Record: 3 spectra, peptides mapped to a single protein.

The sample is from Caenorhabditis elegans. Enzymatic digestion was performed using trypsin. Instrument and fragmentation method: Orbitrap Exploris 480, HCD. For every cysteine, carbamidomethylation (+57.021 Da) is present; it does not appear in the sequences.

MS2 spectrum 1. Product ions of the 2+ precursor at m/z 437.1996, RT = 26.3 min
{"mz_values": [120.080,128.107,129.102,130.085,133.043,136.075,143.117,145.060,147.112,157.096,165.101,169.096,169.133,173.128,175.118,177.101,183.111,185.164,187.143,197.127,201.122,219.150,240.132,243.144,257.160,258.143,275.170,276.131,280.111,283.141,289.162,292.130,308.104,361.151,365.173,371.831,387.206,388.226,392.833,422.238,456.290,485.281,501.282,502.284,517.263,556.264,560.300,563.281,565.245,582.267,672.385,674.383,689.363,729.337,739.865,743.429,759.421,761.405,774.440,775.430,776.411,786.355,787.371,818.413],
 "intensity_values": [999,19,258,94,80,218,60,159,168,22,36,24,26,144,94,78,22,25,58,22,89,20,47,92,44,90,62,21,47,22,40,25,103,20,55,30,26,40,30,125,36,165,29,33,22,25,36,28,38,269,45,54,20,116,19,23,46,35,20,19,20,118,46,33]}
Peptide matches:
1. SGFCFQK: 0.99
Matched peaks:
120.080 imm F
129.102 y1-18
130.085 y1-17
133.043 imm C(cam)
145.060 b2
147.112 y1
257.160 y2-18
258.143 y2-17
275.170 y2
276.131 int FQ
280.111 int FC-28
292.130 b3
308.104 int FC
365.173 y5^2+
422.238 y3
565.245 y4-17
582.267 y4
729.337 y5
786.355 y6

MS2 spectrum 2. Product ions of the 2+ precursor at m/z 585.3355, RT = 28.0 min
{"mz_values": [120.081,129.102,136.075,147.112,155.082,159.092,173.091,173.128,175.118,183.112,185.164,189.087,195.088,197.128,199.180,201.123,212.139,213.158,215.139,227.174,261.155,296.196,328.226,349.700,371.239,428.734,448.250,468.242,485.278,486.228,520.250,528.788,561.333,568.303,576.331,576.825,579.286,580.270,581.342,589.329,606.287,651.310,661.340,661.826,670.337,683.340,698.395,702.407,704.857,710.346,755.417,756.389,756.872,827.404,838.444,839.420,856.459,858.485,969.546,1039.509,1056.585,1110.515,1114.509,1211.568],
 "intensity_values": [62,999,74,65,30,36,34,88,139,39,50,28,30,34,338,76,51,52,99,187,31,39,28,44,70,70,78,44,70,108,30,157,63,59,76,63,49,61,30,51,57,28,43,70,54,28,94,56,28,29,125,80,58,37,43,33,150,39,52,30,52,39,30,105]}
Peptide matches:
1. LSLTGHISSVR: 0.99
Matched peaks:
173.128 a2
175.118 y1
183.112 b2-18
201.123 b2
296.196 b3-18
349.700 y6^2+
428.734 y8^2+
448.250 y4
485.278 y9^2+
528.788 y10^2+
561.333 y5
576.331 precursor-18^2+
576.825 precursor-17^2+
698.395 y6
755.417 y7
838.444 y8-18
839.420 y8-17
856.459 y8
969.546 y9
1056.585 y10

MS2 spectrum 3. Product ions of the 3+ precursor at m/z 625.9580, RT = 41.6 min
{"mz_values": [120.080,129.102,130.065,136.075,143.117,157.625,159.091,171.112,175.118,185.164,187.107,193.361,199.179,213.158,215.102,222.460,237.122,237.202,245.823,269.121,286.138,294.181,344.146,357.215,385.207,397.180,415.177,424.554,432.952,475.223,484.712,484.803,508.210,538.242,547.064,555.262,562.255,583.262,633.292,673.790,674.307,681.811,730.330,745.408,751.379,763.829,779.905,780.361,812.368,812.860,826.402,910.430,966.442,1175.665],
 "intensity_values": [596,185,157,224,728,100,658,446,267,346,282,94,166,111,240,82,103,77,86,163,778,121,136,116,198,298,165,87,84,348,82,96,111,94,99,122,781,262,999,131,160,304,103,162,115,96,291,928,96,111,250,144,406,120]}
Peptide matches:
1. AVDVEPGNQWFASGGADR: 0.99
Matched peaks:
120.080 imm F
143.117 a2
159.091 imm W
171.112 b2
175.118 y1
187.107 int VD-28
215.102 int VD
269.121 int PGN
286.138 b3
344.146 int DVE
357.215 a4
385.207 b4
397.180 int PGNQ
475.223 y5
562.255 y6
583.262 int PGNQW
633.292 y7
681.811 y13^2+
730.330 int PGNQWF
780.361 y8
910.430 b9
966.442 y9

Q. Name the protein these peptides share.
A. Pleiotropic regulator 1 (plrg-1, G5EEL2).

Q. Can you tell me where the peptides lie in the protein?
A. AVDVEPGNQWFASGGADR (189-206), LSLTGHISSVR (220-230), SGFCFQK (423-429).

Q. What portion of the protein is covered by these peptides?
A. 36 of 494 residues, which is 7%.